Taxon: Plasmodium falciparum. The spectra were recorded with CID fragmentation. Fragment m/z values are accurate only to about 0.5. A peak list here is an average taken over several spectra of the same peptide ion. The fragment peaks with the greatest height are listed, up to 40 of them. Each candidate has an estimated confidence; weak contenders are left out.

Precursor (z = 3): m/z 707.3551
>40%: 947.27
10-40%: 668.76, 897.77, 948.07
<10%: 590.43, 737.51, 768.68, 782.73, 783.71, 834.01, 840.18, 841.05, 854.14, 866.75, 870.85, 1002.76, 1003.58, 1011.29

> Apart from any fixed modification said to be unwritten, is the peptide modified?
No.

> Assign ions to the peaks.
- 947.27: y16 2+
- 897.77: y15 2+
- 668.76: y11 2+ or y17-H2O 3+
- 840.18: y14 2+
- 782.73: y13 2+
- 1011.29: y17 2+

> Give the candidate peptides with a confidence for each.
VQVDDINNIDKEFSDLQK
Posterior probability: 0.99
Alternatives: nothing close